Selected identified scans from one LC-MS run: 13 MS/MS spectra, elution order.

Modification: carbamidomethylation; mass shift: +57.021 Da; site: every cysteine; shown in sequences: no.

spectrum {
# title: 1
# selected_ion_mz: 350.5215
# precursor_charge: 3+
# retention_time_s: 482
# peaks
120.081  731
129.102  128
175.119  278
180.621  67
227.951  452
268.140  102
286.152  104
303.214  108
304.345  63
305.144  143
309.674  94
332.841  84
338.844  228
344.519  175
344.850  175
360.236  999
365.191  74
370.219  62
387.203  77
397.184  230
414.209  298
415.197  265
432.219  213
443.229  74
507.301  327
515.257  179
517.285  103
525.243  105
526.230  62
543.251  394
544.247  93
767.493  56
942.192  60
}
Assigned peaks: 175.12: y1, 303.21: y2, 360.24: y3, 180.62: y3++, 507.30: y4, 286.15: b2, 415.20: b3, 543.25: b4, 309.67: y5-NH3++, 268.14: b2-H2O, 397.18: b3-H2O, 525.24: b4-H2O, 526.23: b4-NH3, 387.20: a3, 515.26: a4, 344.52: parent-H2O+++, 344.85: parent-NH3+++, 414.21: internal REQ, 120.08: imm F
Ranked matches:
1. EREQFGKR - confident, 99%

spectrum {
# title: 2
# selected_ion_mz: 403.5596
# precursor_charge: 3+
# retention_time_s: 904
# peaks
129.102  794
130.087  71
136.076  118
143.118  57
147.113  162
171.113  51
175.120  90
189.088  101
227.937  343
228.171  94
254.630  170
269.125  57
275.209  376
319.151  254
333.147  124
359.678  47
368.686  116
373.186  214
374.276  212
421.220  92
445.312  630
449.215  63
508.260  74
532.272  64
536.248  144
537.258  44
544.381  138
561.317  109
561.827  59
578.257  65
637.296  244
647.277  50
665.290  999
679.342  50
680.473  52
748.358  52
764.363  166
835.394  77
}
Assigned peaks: 147.11: y1, 275.21: y2, 374.28: y3, 445.31: y4, 544.38: y5, 561.32: y9++, 373.19: b3, 536.25: b4, 665.29: b5, 333.15: b5++, 764.36: b6, 835.39: b7, 129.10: y1-H2O, 130.09: y1-NH3, 647.28: b5-H2O, 189.09: a2, 637.30: a5, 143.12: internal VA-CO, 171.11: internal VA, 228.17: internal VK, 449.22: internal ERY, 578.26: internal ERYE, 136.08: imm Y
Ranked matches:
1. SERYEVAVKK - confident, 99%

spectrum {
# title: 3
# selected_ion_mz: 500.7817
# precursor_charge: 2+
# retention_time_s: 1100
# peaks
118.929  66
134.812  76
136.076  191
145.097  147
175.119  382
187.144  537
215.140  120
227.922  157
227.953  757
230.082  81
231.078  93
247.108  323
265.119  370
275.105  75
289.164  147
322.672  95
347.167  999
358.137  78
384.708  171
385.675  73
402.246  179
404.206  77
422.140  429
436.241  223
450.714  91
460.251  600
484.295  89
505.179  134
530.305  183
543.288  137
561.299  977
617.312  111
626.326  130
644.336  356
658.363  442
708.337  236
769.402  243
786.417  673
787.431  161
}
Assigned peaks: 175.12: y1, 289.16: y2, 402.25: y3, 530.31: y4, 658.36: y5, 786.42: y6, 215.14: b2, 769.40: y6-NH3, 187.14: a2
Ranked matches:
1. TLQQQINR - confident, 99%

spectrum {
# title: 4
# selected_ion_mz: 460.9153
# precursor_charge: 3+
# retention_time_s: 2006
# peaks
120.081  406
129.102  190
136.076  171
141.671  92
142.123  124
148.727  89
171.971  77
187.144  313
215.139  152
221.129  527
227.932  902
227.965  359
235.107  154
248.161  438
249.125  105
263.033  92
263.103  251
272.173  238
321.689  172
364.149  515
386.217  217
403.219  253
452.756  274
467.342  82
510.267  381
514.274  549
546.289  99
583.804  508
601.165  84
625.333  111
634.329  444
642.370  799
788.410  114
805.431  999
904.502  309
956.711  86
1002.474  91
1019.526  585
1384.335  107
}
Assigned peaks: 272.17: y2, 386.22: y3, 514.27: y4, 642.37: y5, 321.69: y5++, 805.43: y6, 403.22: y6++, 904.50: y7, 452.76: y7++, 1019.53: y8, 510.27: y8++, 583.80: y9++, 634.33: y10++, 215.14: b2, 249.13: y4-NH3++, 625.33: y5-NH3, 788.41: y6-NH3, 546.29: b9-H2O++, 187.14: a2, 235.11: internal FD-CO, 263.10: internal FD, 364.15: internal TFD, 120.08: imm F, 136.08: imm Y
Ranked matches:
1. ITFDVYKQNPR - confident, 99%

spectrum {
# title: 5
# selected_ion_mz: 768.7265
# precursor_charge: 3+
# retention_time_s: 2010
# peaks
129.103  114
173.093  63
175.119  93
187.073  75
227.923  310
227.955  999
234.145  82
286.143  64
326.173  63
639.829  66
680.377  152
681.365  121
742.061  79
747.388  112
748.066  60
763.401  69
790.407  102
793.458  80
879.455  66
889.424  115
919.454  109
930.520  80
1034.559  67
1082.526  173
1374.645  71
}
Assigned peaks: 175.12: y1, 680.38: y5, 793.46: y6, 930.52: y7, 639.83: y10++, 173.09: b2, 879.46: b8, 1374.65: b12, 747.39: parent-CH4SO+++
Ranked matches:
1. TANKDHLVM[Oxidation]AYNHLFETKR - fairly confident, 90%

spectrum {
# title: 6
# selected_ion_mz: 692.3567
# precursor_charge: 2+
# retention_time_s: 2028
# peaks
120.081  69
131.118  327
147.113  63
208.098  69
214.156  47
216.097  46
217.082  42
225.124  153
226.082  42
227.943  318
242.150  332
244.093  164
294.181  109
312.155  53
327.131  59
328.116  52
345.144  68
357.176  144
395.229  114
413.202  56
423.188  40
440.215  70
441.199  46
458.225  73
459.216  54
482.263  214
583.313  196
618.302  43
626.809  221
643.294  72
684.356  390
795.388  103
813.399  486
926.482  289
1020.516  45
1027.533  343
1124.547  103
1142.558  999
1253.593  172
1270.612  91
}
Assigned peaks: 147.11: y1, 294.18: y2, 395.23: y3, 482.26: y4, 583.31: y5, 684.36: y6, 813.40: y7, 926.48: y8, 1027.53: y9, 1142.56: y10, 1270.61: y11, 242.15: b2, 357.18: b3, 458.23: b4, 795.39: y7-H2O, 1124.55: y10-H2O, 1253.59: y11-NH3, 626.81: y11-H2O++, 225.12: b2-NH3, 440.22: b4-H2O, 441.20: b4-NH3, 214.16: a2, 216.10: internal QD-CO, 217.08: internal DT, 244.09: internal QD, 120.08: imm F
Ranked matches:
1. IQDTLETTSTFK - confident, 99%

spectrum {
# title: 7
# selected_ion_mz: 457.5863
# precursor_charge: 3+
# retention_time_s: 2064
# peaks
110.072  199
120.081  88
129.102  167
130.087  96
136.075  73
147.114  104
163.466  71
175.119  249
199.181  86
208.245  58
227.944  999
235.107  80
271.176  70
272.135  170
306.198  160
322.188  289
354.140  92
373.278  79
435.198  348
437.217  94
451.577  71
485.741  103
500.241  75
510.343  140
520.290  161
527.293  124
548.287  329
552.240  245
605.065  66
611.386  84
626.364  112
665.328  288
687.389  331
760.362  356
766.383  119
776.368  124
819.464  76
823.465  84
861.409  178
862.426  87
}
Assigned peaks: 147.11: y1, 373.28: y3, 510.34: y4, 611.39: y5, 306.20: y5++, 823.47: y7, 272.14: b2, 435.20: b3, 548.29: b4, 760.36: b6, 861.41: b7, 129.10: y1-H2O, 130.09: y1-NH3, 520.29: a4, 451.58: parent-H2O+++, 354.14: internal DTH, 110.07: imm H, 136.08: imm Y
Ranked matches:
1. DRYLPDTHLLK - confident, 99%

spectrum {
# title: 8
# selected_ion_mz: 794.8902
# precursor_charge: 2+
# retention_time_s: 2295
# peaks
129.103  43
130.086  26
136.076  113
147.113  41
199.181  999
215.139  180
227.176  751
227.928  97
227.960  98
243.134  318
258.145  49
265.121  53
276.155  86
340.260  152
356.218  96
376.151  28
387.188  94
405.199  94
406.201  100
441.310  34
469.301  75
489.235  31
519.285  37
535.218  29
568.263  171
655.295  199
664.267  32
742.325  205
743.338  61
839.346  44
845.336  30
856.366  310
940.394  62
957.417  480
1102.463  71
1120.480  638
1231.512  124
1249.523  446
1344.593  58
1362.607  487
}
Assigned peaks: 147.11: y1, 276.16: y2, 405.20: y3, 568.26: y4, 655.30: y5, 742.33: y6, 856.37: y7, 957.42: y8, 1120.48: y9, 1249.52: y10, 1362.61: y11, 227.18: b2, 340.26: b3, 469.30: b4, 129.10: y1-H2O, 130.09: y1-NH3, 258.15: y2-H2O, 387.19: y3-H2O, 839.35: y7-NH3, 940.39: y8-NH3, 1102.46: y9-H2O, 1231.51: y10-H2O, 1344.59: y11-H2O, 199.18: a2, 441.31: a4, 215.14: internal LE-CO, 243.13: internal LE, 356.22: internal ILE, 406.20: internal LEY, 519.29: internal ILEY, 136.08: imm Y
Ranked matches:
1. LILEYTNSSYEEK - confident, 99%

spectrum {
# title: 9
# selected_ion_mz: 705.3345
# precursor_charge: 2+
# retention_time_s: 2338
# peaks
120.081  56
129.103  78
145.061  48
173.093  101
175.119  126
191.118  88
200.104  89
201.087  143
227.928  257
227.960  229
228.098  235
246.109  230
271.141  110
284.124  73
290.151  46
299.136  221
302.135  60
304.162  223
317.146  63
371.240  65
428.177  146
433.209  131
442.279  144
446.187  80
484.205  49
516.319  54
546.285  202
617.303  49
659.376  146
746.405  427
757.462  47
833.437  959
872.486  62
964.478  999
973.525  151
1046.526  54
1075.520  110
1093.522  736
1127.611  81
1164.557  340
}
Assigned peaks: 175.12: y1, 304.16: y2, 433.21: y3, 546.29: y4, 659.38: y5, 746.41: y6, 833.44: y7, 964.48: y8, 1093.52: y9, 1164.56: y10, 145.06: b2, 246.11: b3, 317.15: b4, 446.19: b5, 1075.52: y9-H2O, 228.10: b3-H2O, 299.14: b4-H2O, 428.18: b5-H2O, 173.09: internal TA, 201.09: internal AE, 284.12: internal TAE-H2O, 302.14: internal TAE
Ranked matches:
1. SGTAEMSSILEER - confident, 99%

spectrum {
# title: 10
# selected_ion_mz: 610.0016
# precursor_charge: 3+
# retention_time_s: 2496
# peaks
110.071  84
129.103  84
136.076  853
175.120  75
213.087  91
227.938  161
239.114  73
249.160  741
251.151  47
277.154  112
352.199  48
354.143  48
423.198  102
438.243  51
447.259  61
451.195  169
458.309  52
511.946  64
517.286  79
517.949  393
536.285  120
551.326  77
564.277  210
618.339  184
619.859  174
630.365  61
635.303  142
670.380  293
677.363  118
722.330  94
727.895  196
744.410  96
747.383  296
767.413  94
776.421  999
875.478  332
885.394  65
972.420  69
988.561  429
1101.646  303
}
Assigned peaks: 175.12: y1, 458.31: y4, 618.34: y5, 747.38: y6, 875.48: y7, 438.24: y7++, 988.56: y8, 1101.65: y9, 551.33: y9++, 619.86: y10++, 670.38: y11++, 727.90: y12++, 776.42: y13++, 517.95: y13+++, 277.15: b2, 767.41: y13-H2O++, 249.16: a2, 213.09: internal PD, 239.11: internal TH, 251.15: internal HL, 352.20: internal THL, 354.14: internal DTH, 451.20: internal PDTH, 564.28: internal PDTHL, 677.36: internal PDTHLL, 110.07: imm H, 136.08: imm Y
Ranked matches:
1. YLPDTHLLKECGLLR - confident, 99%

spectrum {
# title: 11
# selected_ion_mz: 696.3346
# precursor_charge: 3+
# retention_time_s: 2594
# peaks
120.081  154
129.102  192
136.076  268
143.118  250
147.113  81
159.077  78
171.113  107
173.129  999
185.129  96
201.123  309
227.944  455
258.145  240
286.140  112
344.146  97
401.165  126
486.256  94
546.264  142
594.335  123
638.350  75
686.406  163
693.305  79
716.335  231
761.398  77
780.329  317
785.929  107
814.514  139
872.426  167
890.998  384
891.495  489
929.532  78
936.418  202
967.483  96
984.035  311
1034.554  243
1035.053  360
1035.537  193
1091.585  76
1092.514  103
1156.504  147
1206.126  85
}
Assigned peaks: 546.26: y5, 693.31: y6, 780.33: y7, 936.42: y9, 1156.50: y11, 185.13: b2, 486.26: b5, 716.34: y7-CH4SO, 872.43: y9-CH4SO, 1092.51: y11-CH4SO, 638.35: b7-H2O, 120.08: imm F, 136.08: imm Y
Ranked matches:
1. IASVDAVFQGYGVSM[Oxidation]ANGER - fairly confident, 90%

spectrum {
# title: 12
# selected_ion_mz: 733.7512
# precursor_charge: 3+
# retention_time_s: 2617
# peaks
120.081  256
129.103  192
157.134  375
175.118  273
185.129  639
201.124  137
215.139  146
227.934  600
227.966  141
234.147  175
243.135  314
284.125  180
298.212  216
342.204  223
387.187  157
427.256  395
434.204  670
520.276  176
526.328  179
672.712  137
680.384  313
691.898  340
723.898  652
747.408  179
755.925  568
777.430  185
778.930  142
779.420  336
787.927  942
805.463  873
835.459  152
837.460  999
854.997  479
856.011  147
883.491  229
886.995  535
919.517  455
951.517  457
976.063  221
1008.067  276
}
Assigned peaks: 175.12: y1, 680.38: y12++, 723.90: y13++, 787.93: y14++, 837.46: y15++, 887.00: y16++, 951.52: y17++, 1008.07: y18++, 185.13: b2, 298.21: b3, 427.26: b4, 526.33: b5, 691.90: y13-CH4SO++, 755.93: y14-CH4SO++, 779.42: y14-NH3++, 805.46: y15-CH4SO++, 855.00: y16-CH4SO++, 919.52: y17-CH4SO++, 976.06: y18-CH4SO++, 157.13: a2, 215.14: internal LE-CO, 243.14: internal LE, 342.20: internal LEV
Ranked matches:
1. ALLEVVQSGGKNIELAVM[Oxidation]RR - fairly confident, 90%

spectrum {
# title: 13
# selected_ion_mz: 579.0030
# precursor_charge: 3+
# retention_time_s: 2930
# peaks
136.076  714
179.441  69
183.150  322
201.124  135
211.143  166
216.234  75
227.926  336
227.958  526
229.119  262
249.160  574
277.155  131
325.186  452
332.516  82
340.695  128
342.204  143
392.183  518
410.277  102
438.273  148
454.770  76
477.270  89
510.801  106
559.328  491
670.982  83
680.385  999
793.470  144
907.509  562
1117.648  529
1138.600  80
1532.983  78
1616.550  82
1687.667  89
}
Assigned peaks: 680.39: y6, 340.70: y6++, 793.47: y7, 907.51: y8, 510.80: y9++, 1117.65: y10, 559.33: y10++, 277.16: b2, 392.18: b3, 249.16: a2, 183.15: internal IP-CO, 201.12: internal VT, 211.14: internal IP, 229.12: internal ID, 325.19: internal PIN, 342.20: internal IDL, 438.27: internal IPIN, 136.08: imm Y
Ranked matches:
1. YIDLIPINLPHAVTR - confident, 99%

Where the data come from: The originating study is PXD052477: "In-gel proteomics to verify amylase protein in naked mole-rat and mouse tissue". The study's record names Mus musculus and Heterocephalus glaber. The sample: extract: in-gel tryptic digest. enzyme=trypsin. The peptide ions were fragmented by HCD; the mass spectrometer was Orbitrap Exploris 480.